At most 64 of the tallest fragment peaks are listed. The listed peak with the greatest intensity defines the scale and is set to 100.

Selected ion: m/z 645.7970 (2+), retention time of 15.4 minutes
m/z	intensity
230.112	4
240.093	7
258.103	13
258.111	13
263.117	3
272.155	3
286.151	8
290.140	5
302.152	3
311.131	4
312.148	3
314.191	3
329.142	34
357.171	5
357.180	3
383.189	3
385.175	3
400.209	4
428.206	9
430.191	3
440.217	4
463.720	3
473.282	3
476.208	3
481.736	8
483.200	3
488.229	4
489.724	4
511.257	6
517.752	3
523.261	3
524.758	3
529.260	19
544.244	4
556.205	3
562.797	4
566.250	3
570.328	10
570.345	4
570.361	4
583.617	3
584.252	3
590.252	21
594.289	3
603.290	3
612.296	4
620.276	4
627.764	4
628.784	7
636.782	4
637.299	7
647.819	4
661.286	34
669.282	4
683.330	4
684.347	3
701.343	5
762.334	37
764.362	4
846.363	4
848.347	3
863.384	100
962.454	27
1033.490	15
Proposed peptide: ADAAVTTANADDR [99%]
Modifications: none
Chemical formula: C50H83N17O23
Explained intensity: 68%
Bonds covered: 7 of 12
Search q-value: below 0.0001
Protein's organism: Caulobacter vibrioides
Residues the ladder does not order: A1-A3, A10-R13
Annotation: 476.208 [y_4], 590.252 [y_5], 661.286 [y_6], 762.334 [y_7], 863.384 [y_8], 962.454 [y_9], 481.736 [y_9++], 1033.490 [y_10], 258.111 [b_3], 329.142 [b_4], 428.206 [b_5], 529.260 [b_6], 701.343 [b_8], 846.363 [y_8-NH3], 544.244 [y_11-NH3++], 240.093 [b_3-H2O], 311.131 [b_4-H2O], 511.257 [b_6-H2O], 612.296 [b_7-H2O], 683.330 [b_8-H2O], 230.112 [a_3], 636.782 [parent-H2O++]

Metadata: Sampled organism(s): Caulobacter vibrioides NA1000. Conditions of this sample: strain: NA1000; medium: PYE. The peptides come from proteins digested with trypsin. Mass spectrometer used: timsTOF Pro.